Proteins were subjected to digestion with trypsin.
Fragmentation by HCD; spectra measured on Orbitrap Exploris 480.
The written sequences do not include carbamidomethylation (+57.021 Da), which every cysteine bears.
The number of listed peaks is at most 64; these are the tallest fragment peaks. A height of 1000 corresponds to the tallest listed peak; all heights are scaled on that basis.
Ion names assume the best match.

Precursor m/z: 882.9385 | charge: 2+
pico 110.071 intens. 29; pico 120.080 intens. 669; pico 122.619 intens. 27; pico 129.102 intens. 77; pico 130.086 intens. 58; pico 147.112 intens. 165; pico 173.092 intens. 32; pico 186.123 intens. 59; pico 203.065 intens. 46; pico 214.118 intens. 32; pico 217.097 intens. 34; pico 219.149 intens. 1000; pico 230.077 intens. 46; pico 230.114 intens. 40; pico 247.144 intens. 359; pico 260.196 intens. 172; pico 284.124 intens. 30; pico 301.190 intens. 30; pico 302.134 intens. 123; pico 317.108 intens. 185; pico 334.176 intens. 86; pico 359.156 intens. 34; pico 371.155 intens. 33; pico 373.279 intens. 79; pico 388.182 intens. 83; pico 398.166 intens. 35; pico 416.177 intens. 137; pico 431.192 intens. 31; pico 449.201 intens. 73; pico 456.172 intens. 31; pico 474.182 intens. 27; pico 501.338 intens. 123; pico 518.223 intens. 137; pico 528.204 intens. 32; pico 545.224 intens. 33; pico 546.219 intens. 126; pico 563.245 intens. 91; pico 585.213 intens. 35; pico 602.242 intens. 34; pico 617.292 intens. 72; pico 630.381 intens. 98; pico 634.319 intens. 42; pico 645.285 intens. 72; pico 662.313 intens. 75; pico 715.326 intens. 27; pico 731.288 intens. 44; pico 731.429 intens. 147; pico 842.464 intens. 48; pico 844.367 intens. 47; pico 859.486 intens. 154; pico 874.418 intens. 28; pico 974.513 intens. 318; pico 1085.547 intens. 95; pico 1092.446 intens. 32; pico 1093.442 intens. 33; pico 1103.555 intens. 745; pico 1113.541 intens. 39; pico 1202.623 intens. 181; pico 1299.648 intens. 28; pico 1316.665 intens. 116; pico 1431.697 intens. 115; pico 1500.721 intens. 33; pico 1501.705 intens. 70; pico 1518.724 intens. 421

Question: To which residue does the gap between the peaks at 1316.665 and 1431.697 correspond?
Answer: Between the peaks lies a gap of 115.032, matching aspartate (D), for which the residue mass is 115.027.

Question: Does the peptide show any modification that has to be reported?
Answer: No modification to report.

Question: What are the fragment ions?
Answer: 147.112 y1 +K, 260.196 y2 +L, 373.279 y3 +I, 501.338 y4 +Q, 630.381 y5 +E, 731.429 y6 +T, 859.486 y7 +Q, 974.513 y8 +D, 1103.555 y9 +E, 1202.623 y10 +V, 1316.665 y11 +N, 1431.697 y12 +D, 1518.724 y13 +S, 247.144 b2 +FV, 334.176 b3 +S, 449.201 b4 +D, 563.245 b5 +N, 662.313 b6 +V, 129.102 y1-H2O, 130.086 y1-NH3, 842.464 y7-NH3, 1085.547 y9-H2O, 1299.648 y11-NH3, 1500.721 y13-H2O, 1501.705 y13-NH3, 431.192 b4-H2O, 546.219 b5-NH3, 645.285 b6-NH3, 219.149 a2, 634.319 a6, 874.418 parent-NH3(2+), 186.123 int(NV-CO), 203.065 int(SD), 214.118 int(NV), 230.077 int(DN), 230.114 int(QT), 284.124 int(VSD-H2O), 302.134 int(VSD), 317.108 int(SDN), 359.156 int(QTE), 416.177 int(VSDN), 474.182 int(EDQT), 120.080 Imm-F

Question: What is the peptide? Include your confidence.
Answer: FVSDNVEDQTEQILK (almost certain)

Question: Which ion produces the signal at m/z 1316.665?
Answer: The annotation at m/z 1316.665 is y11, which stands for the last 11 residues (NVEDQTEQILK), charge 1+.

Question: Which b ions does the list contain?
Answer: b2, b3, b4, b5 and b6.

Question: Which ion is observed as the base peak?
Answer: Peak m/z 219.149 -> a2: the first 2 residues (FV), charge 1+, minus CO.